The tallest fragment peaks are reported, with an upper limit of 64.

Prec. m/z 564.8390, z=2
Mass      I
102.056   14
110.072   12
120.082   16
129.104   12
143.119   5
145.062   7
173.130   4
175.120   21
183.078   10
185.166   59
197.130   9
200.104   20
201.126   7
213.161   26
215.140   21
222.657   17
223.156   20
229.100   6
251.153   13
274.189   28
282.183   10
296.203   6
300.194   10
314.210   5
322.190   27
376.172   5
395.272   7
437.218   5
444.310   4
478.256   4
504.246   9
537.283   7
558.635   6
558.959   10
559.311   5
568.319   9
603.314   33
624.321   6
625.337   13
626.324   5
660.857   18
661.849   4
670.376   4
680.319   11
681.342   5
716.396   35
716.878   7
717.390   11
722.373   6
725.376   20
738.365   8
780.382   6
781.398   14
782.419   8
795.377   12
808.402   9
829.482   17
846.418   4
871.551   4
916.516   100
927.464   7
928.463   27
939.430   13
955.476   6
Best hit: VISLLVDDVR
Conf.: 99%
Chemical formula: C50H89N13O16 | Calculated monoisotopic mass: 1127.6550 Da | Precursor error: +7.5 ppm | Intensity explained: 43% | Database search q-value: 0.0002 | Protein match: Tetratricopeptide repeat protein (C3Y92_16260, A0A4P6HR59) | Measured neutral mass: 1127.663 Da
Annotation:
916.516: y8
185.166: a2
716.396: y6
603.314: y5
274.189: y2
213.161: b2
175.120: y1
829.482: y7
282.183: b3-H2O
300.194: b3
504.246: y4
201.126: int IS
395.272: b4-H2O
314.210: int ISL
173.130: int IS-CO

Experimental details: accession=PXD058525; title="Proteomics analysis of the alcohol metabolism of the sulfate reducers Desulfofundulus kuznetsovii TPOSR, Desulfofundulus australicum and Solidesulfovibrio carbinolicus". Recorded for this sample: material: cells; genotype: wild type; treatment: electron donor: ethanol; dose: 20 mM; medium: sulfate basal medium with cobalt and vitamin B12; time: mid-exponential phase. Enzyme: trypsin. How were the spectra acquired? On Orbitrap Exploris 480, using HCD.